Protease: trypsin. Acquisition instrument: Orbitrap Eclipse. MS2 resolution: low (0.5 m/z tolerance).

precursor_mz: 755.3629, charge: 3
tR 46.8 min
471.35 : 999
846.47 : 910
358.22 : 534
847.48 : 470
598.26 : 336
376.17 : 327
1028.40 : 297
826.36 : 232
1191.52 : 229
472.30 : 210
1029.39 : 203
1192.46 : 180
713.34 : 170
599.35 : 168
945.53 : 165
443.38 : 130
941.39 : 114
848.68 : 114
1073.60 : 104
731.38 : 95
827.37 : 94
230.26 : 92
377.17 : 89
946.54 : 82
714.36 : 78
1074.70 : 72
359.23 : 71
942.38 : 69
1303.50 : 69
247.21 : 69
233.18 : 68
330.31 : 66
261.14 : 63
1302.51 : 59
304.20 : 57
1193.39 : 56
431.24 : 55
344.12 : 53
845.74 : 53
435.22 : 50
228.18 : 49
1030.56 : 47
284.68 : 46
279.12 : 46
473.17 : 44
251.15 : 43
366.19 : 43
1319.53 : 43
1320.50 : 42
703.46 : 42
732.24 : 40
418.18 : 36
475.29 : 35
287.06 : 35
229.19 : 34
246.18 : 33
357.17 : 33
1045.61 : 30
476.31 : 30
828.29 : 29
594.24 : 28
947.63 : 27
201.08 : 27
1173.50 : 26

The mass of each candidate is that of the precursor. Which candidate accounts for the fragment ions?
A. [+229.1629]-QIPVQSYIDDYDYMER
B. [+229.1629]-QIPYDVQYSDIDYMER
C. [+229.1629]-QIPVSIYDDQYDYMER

B, that is, [+229.1629]-QIPYDVQYSDIDYMER.

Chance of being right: 99%
Ion assignments:
mz,ion
471.35,b(2)
846.47,b(5)
358.22,b(1)
847.48,b(5) isotope
598.26,y(4)
1028.40,y(8)
826.36,y(6)
1191.52,y(9)
472.30,b(2) isotope
1029.39,y(8) isotope
1192.46,y(9) isotope
713.34,y(5)
599.35,y(4) isotope
945.53,b(6)
443.38,a(2)
941.39,y(7)
1073.60,b(7)
731.38,b(4)
827.37,y(6) isotope
946.54,b(6) isotope
1074.70,b(7) isotope
359.23,b(1) isotope
942.38,y(7) isotope
330.31,a(1)
1302.51,y(10)-17
304.20,y(2)
435.22,y(3)
1319.53,y(10)
1320.50,y(10) isotope
703.46,a(4)
732.24,b(4) isotope
418.18,y(3)-17
357.17,y(5)^2
1173.50,y(9)-18